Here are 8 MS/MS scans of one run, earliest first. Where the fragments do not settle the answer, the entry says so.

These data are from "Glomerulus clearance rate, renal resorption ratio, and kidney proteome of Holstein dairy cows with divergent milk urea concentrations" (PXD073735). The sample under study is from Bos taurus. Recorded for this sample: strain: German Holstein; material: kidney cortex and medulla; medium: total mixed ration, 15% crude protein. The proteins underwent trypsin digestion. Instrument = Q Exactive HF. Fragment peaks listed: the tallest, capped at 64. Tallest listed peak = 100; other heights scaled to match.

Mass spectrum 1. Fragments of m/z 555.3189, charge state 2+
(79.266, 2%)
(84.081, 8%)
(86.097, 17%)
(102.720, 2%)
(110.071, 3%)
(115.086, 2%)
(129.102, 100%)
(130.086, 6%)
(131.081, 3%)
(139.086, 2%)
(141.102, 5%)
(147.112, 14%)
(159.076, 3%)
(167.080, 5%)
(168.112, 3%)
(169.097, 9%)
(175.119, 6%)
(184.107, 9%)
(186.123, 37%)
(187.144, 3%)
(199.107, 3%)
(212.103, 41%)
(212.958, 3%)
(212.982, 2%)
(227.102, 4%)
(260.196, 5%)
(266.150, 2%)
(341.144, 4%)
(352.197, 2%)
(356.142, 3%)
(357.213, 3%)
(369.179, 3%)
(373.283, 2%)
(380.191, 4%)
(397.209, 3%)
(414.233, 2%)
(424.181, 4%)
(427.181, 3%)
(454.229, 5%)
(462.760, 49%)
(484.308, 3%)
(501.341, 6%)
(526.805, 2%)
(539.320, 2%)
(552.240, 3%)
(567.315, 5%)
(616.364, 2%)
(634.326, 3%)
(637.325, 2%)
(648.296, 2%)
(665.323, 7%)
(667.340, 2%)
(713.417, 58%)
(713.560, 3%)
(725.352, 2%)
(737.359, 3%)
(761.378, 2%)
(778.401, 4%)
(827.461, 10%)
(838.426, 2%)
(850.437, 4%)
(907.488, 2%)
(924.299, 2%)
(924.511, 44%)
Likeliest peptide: GKPNPDQLLK, confident
Monoisotopic mass: 1108.6241 Da | Backbone bonds with an ion: 9 of 9
Labelled peaks:
(79.266, 2%) = unassigned
(84.081, 8%) = K-NH3 immonium
(86.097, 17%) = L/I immonium
(102.720, 2%) = unassigned
(110.071, 3%) = unassigned
(115.086, 2%) = unassigned
(129.102, 100%) = y1-H2O
(130.086, 6%) = y1-NH3
(131.081, 3%) = unassigned
(139.086, 2%) = unassigned
(141.102, 5%) = unassigned
(147.112, 14%) = y1
(159.076, 3%) = unassigned
(167.080, 5%) = unassigned
(168.112, 3%) = b2-H2O
(169.097, 9%) = b2-NH3
(175.119, 6%) = unassigned
(184.107, 9%) = internal PN-CO
(186.123, 37%) = b2
(187.144, 3%) = unassigned
(199.107, 3%) = unassigned
(212.103, 41%) = internal PN
(212.958, 3%) = unassigned
(212.982, 2%) = unassigned
(227.102, 4%) = unassigned
(260.196, 5%) = y2
(266.150, 2%) = b3-NH3
(341.144, 4%) = internal PDQ
(352.197, 2%) = unassigned
(356.142, 3%) = unassigned
(357.213, 3%) = y6^2+
(369.179, 3%) = b7^2+
(373.283, 2%) = y3
(380.191, 4%) = b4-NH3
(397.209, 3%) = unassigned
(414.233, 2%) = y7^2+
(424.181, 4%) = internal PNPD
(427.181, 3%) = unassigned
(454.229, 5%) = internal PDQL
(462.760, 49%) = y8^2+
(484.308, 3%) = y4-NH3
(501.341, 6%) = y4
(526.805, 2%) = y9^2+
(539.320, 2%) = unassigned
(552.240, 3%) = internal PNPDQ
(567.315, 5%) = internal PDQLL
(616.364, 2%) = y5
(634.326, 3%) = unassigned
(637.325, 2%) = unassigned
(648.296, 2%) = unassigned
(665.323, 7%) = internal PNPDQL
(667.340, 2%) = unassigned
(713.417, 58%) = y6
(713.560, 3%) = unassigned
(725.352, 2%) = unassigned
(737.359, 3%) = b7
(761.378, 2%) = unassigned
(778.401, 4%) = unassigned
(827.461, 10%) = y7
(838.426, 2%) = unassigned
(850.437, 4%) = b8
(907.488, 2%) = y8-NH3
(924.299, 2%) = unassigned
(924.511, 44%) = y8

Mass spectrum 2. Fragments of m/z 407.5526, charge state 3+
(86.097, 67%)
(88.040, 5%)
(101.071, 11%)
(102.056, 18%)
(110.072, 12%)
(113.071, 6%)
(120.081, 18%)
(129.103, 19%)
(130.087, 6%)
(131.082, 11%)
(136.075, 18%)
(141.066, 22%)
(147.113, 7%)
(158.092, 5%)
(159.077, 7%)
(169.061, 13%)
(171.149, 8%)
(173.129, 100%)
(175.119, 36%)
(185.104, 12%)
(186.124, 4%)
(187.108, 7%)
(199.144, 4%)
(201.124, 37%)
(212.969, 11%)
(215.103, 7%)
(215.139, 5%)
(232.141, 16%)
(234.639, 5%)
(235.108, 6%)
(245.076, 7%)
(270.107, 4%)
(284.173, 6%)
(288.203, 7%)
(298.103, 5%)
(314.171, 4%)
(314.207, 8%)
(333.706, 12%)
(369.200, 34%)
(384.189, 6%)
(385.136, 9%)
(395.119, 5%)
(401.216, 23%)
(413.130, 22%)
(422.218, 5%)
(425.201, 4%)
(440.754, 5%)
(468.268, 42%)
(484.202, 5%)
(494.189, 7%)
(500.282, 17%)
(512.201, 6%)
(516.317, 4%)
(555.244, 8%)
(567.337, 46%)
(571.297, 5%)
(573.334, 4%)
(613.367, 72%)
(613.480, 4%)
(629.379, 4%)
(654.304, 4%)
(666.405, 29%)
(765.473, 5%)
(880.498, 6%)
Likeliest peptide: ASAE(-h2o)DVVVVHGR, likely or AS(-h2o)AEDVVVVHGR, unlikely
Localization is not certain.
Labelled peaks for the first candidate:
(86.097, 67%) = unassigned
(88.040, 5%) = D immonium
(101.071, 11%) = unassigned
(102.056, 18%) = unassigned
(110.072, 12%) = H immonium
(113.071, 6%) = unassigned
(120.081, 18%) = unassigned
(129.103, 19%) = unassigned
(130.087, 6%) = unassigned
(131.082, 11%) = a2
(136.075, 18%) = unassigned
(141.066, 22%) = b2-H2O
(147.113, 7%) = unassigned
(158.092, 5%) = y1-NH3
(159.077, 7%) = b2
(169.061, 13%) = unassigned
(171.149, 8%) = unassigned
(173.129, 100%) = unassigned
(175.119, 36%) = y1
(185.104, 12%) = y3^2+
(186.124, 4%) = unassigned
(187.108, 7%) = unassigned
(199.144, 4%) = unassigned
(201.124, 37%) = unassigned
(212.969, 11%) = unassigned
(215.103, 7%) = unassigned
(215.139, 5%) = unassigned
(232.141, 16%) = y2
(234.639, 5%) = y4^2+
(235.108, 6%) = unassigned
(245.076, 7%) = unassigned
(270.107, 4%) = internal SAE(-h2o)
(284.173, 6%) = y5^2+
(288.203, 7%) = unassigned
(298.103, 5%) = internal AE(-h2o)D
(314.171, 4%) = internal DVV
(314.207, 8%) = unassigned
(333.706, 12%) = y6^2+
(369.200, 34%) = y3
(384.189, 6%) = unassigned
(385.136, 9%) = internal SAE(-h2o)D
(395.119, 5%) = unassigned
(401.216, 23%) = unassigned
(413.130, 22%) = unassigned
(422.218, 5%) = unassigned
(425.201, 4%) = internal E(-h2o)DVV
(440.754, 5%) = y8^2+
(468.268, 42%) = y4
(484.202, 5%) = unassigned
(494.189, 7%) = unassigned
(500.282, 17%) = unassigned
(512.201, 6%) = unassigned
(516.317, 4%) = unassigned
(555.244, 8%) = b6
(567.337, 46%) = y5
(571.297, 5%) = unassigned
(573.334, 4%) = unassigned
(613.367, 72%) = unassigned
(613.480, 4%) = unassigned
(629.379, 4%) = unassigned
(654.304, 4%) = b7
(666.405, 29%) = y6
(765.473, 5%) = y7
(880.498, 6%) = y8

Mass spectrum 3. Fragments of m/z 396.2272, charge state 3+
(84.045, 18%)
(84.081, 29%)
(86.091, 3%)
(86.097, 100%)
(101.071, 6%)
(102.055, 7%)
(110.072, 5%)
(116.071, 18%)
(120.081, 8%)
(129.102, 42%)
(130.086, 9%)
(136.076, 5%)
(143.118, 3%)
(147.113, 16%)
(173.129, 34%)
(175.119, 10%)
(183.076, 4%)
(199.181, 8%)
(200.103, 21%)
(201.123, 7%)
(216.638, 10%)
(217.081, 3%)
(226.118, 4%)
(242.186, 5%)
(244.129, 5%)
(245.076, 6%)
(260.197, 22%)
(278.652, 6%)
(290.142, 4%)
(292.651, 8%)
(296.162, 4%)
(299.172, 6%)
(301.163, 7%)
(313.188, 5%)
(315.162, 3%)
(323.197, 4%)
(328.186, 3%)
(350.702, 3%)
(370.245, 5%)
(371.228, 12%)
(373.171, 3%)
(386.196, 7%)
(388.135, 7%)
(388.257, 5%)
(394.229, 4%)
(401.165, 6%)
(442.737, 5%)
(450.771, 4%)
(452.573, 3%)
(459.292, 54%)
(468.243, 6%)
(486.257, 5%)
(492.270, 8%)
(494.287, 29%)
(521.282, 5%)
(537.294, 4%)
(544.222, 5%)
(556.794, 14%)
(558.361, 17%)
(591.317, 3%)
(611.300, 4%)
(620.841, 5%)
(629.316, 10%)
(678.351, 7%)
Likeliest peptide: LKDEE(me)VAQLK, probable
Monoisotopic mass: 1185.6605 Da | Backbone bonds with an ion: 8 of 9
Labelled peaks:
(84.045, 18%) = E-H2O immonium
(84.081, 29%) = K-NH3 immonium
(86.091, 3%) = unassigned
(86.097, 100%) = L/I immonium
(101.071, 6%) = Q immonium
(102.055, 7%) = E immonium
(110.072, 5%) = unassigned
(116.071, 18%) = unassigned
(120.081, 8%) = unassigned
(129.102, 42%) = y1-H2O
(130.086, 9%) = y1-NH3
(136.076, 5%) = unassigned
(143.118, 3%) = unassigned
(147.113, 16%) = y1
(173.129, 34%) = unassigned
(175.119, 10%) = unassigned
(183.076, 4%) = unassigned
(199.181, 8%) = unassigned
(200.103, 21%) = unassigned
(201.123, 7%) = unassigned
(216.638, 10%) = unassigned
(217.081, 3%) = unassigned
(226.118, 4%) = unassigned
(242.186, 5%) = b2
(244.129, 5%) = unassigned
(245.076, 6%) = unassigned
(260.197, 22%) = y2
(278.652, 6%) = unassigned
(290.142, 4%) = unassigned
(292.651, 8%) = unassigned
(296.162, 4%) = unassigned
(299.172, 6%) = internal VAQ
(301.163, 7%) = unassigned
(313.188, 5%) = internal AQL
(315.162, 3%) = b5^2+
(323.197, 4%) = unassigned
(328.186, 3%) = unassigned
(350.702, 3%) = unassigned
(370.245, 5%) = y3-H2O
(371.228, 12%) = y3-NH3
(373.171, 3%) = internal KDE
(386.196, 7%) = unassigned
(388.135, 7%) = internal DEE(me)
(388.257, 5%) = y3
(394.229, 4%) = unassigned
(401.165, 6%) = unassigned
(442.737, 5%) = unassigned
(450.771, 4%) = unassigned
(452.573, 3%) = unassigned
(459.292, 54%) = y4
(468.243, 6%) = b4-H2O
(486.257, 5%) = b4
(492.270, 8%) = unassigned
(494.287, 29%) = unassigned
(521.282, 5%) = unassigned
(537.294, 4%) = y9^2+
(544.222, 5%) = unassigned
(556.794, 14%) = unassigned
(558.361, 17%) = y5
(591.317, 3%) = unassigned
(611.300, 4%) = b5-H2O
(620.841, 5%) = unassigned
(629.316, 10%) = b5
(678.351, 7%) = unassigned

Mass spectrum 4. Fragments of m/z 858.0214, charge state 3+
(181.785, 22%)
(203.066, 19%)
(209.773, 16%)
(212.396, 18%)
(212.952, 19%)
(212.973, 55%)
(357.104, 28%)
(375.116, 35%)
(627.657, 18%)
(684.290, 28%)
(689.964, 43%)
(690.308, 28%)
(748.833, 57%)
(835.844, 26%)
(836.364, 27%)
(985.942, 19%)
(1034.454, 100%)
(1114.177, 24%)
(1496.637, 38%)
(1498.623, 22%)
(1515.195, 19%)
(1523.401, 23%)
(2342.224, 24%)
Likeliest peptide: DGSDEPGTAAC(pam)PNGSFHC(pam)TNTGYK picked at isotope +1, possible
Labelled peaks:
(181.785, 22%) = unassigned
(203.066, 19%) = internal SD
(209.773, 16%) = unassigned
(212.396, 18%) = unassigned
(212.952, 19%) = unassigned
(212.973, 55%) = unassigned
(357.104, 28%) = b4-H2O
(375.116, 35%) = b4
(627.657, 18%) = unassigned
(684.290, 28%) = unassigned
(689.964, 43%) = unassigned
(690.308, 28%) = unassigned
(748.833, 57%) = y13^2+
(835.844, 26%) = y14^2+
(836.364, 27%) = unassigned
(985.942, 19%) = y18^2+
(1034.454, 100%) = y19^2+
(1114.177, 24%) = unassigned
(1496.637, 38%) = y13
(1498.623, 22%) = unassigned
(1515.195, 19%) = unassigned
(1523.401, 23%) = unassigned
(2342.224, 24%) = unassigned

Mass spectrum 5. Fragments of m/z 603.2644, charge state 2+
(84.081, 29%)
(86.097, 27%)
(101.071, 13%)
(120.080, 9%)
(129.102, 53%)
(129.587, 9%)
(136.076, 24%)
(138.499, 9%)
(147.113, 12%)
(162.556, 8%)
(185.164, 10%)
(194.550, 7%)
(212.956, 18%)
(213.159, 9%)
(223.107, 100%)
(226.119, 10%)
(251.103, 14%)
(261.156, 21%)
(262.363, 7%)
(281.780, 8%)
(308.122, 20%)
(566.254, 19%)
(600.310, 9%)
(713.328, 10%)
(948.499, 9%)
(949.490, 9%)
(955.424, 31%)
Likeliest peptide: SYGANFSW(diox)NK, probable
Monoisotopic mass: 1204.5149 Da | Backbone bonds with an ion: 6 of 9
Labelled peaks:
(84.081, 29%) = K-NH3 immonium
(86.097, 27%) = unassigned
(101.071, 13%) = unassigned
(120.080, 9%) = F immonium
(129.102, 53%) = y1-H2O
(129.587, 9%) = unassigned
(136.076, 24%) = Y immonium
(138.499, 9%) = unassigned
(147.113, 12%) = y1
(162.556, 8%) = unassigned
(185.164, 10%) = unassigned
(194.550, 7%) = unassigned
(212.956, 18%) = unassigned
(213.159, 9%) = unassigned
(223.107, 100%) = a2
(226.119, 10%) = unassigned
(251.103, 14%) = b2
(261.156, 21%) = y2
(262.363, 7%) = unassigned
(281.780, 8%) = unassigned
(308.122, 20%) = b3
(566.254, 19%) = y4
(600.310, 9%) = unassigned
(713.328, 10%) = y5
(948.499, 9%) = unassigned
(949.490, 9%) = unassigned
(955.424, 31%) = y8

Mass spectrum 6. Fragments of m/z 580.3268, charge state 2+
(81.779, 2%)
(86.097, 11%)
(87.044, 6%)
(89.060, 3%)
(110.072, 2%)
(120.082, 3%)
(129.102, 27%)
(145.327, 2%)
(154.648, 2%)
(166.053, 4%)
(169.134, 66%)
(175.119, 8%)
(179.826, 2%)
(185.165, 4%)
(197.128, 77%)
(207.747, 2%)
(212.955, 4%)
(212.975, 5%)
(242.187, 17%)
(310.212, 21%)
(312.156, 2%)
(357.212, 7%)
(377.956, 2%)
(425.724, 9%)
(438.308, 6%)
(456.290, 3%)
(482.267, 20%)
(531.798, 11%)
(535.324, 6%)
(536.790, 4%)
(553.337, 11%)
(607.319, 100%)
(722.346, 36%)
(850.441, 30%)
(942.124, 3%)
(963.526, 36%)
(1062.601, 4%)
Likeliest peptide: PVLKDPTSFR, confident
Monoisotopic mass: 1158.6397 Da | Backbone bonds with an ion: 6 of 9
Labelled peaks:
(81.779, 2%) = unassigned
(86.097, 11%) = L/I immonium
(87.044, 6%) = unassigned
(89.060, 3%) = unassigned
(110.072, 2%) = unassigned
(120.082, 3%) = F immonium
(129.102, 27%) = unassigned
(145.327, 2%) = unassigned
(154.648, 2%) = unassigned
(166.053, 4%) = unassigned
(169.134, 66%) = a2
(175.119, 8%) = y1
(179.826, 2%) = unassigned
(185.165, 4%) = unassigned
(197.128, 77%) = b2
(207.747, 2%) = unassigned
(212.955, 4%) = unassigned
(212.975, 5%) = unassigned
(242.187, 17%) = internal LK
(310.212, 21%) = b3
(312.156, 2%) = unassigned
(357.212, 7%) = internal LKD
(377.956, 2%) = unassigned
(425.724, 9%) = y7^2+
(438.308, 6%) = b4
(456.290, 3%) = unassigned
(482.267, 20%) = y8^2+
(531.798, 11%) = y9^2+
(535.324, 6%) = b5-H2O
(536.790, 4%) = unassigned
(553.337, 11%) = b5
(607.319, 100%) = y5
(722.346, 36%) = y6
(850.441, 30%) = y7
(942.124, 3%) = unassigned
(963.526, 36%) = y8
(1062.601, 4%) = y9

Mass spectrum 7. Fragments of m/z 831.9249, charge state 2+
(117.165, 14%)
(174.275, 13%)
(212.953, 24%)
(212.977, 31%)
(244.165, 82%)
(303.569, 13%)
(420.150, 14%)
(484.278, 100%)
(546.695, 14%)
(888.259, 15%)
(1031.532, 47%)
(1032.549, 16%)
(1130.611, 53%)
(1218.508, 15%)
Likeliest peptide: GM(ox)NTLVGYDLVPE(me)PK, possible
Labelled peaks:
(117.165, 14%) = unassigned
(174.275, 13%) = unassigned
(212.953, 24%) = unassigned
(212.977, 31%) = unassigned
(244.165, 82%) = y2
(303.569, 13%) = unassigned
(420.150, 14%) = b4
(484.278, 100%) = y4
(546.695, 14%) = unassigned
(888.259, 15%) = unassigned
(1031.532, 47%) = y9
(1032.549, 16%) = unassigned
(1130.611, 53%) = y10
(1218.508, 15%) = unassigned

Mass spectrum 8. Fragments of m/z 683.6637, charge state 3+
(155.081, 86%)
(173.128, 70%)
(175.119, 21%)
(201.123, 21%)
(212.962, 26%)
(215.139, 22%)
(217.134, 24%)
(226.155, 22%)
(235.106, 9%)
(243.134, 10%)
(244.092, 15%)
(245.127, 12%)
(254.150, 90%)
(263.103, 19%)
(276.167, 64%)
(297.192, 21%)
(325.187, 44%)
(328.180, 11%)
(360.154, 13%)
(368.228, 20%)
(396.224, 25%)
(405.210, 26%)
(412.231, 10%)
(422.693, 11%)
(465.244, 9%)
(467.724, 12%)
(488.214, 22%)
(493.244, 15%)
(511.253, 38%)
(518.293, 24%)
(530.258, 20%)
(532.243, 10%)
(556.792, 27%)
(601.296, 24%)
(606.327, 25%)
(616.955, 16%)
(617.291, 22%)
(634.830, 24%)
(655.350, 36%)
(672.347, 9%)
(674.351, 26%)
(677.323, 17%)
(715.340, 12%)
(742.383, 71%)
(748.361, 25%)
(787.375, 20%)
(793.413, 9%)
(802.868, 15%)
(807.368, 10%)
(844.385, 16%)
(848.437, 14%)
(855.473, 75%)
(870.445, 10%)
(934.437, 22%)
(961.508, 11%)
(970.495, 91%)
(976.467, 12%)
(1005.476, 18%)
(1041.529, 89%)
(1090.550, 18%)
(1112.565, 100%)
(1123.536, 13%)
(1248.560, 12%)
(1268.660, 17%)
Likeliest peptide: SLPFDQINEAFDLM(ox)HAGK, probable
Monoisotopic mass: 2047.9673 Da | Backbone bonds with an ion: 8 of 17
Labelled peaks:
(155.081, 86%) = unassigned
(173.128, 70%) = a2
(175.119, 21%) = unassigned
(201.123, 21%) = b2
(212.962, 26%) = unassigned
(215.139, 22%) = unassigned
(217.134, 24%) = unassigned
(226.155, 22%) = unassigned
(235.106, 9%) = unassigned
(243.134, 10%) = unassigned
(244.092, 15%) = unassigned
(245.127, 12%) = unassigned
(254.150, 90%) = unassigned
(263.103, 19%) = unassigned
(276.167, 64%) = unassigned
(297.192, 21%) = unassigned
(325.187, 44%) = unassigned
(328.180, 11%) = unassigned
(360.154, 13%) = unassigned
(368.228, 20%) = unassigned
(396.224, 25%) = unassigned
(405.210, 26%) = unassigned
(412.231, 10%) = y4
(422.693, 11%) = unassigned
(465.244, 9%) = unassigned
(467.724, 12%) = y8^2+
(488.214, 22%) = unassigned
(493.244, 15%) = unassigned
(511.253, 38%) = unassigned
(518.293, 24%) = unassigned
(530.258, 20%) = unassigned
(532.243, 10%) = unassigned
(556.792, 27%) = unassigned
(601.296, 24%) = unassigned
(606.327, 25%) = unassigned
(616.955, 16%) = y16^3+
(617.291, 22%) = y16^3+ iso1
(634.830, 24%) = unassigned
(655.350, 36%) = unassigned
(672.347, 9%) = y6
(674.351, 26%) = unassigned
(677.323, 17%) = unassigned
(715.340, 12%) = unassigned
(742.383, 71%) = unassigned
(748.361, 25%) = unassigned
(787.375, 20%) = y7
(793.413, 9%) = unassigned
(802.868, 15%) = y14^2+
(807.368, 10%) = unassigned
(844.385, 16%) = unassigned
(848.437, 14%) = unassigned
(855.473, 75%) = unassigned
(870.445, 10%) = y8-CH4SO
(934.437, 22%) = y8
(961.508, 11%) = unassigned
(970.495, 91%) = unassigned
(976.467, 12%) = unassigned
(1005.476, 18%) = y9
(1041.529, 89%) = unassigned
(1090.550, 18%) = unassigned
(1112.565, 100%) = unassigned
(1123.536, 13%) = unassigned
(1248.560, 12%) = y11
(1268.660, 17%) = unassigned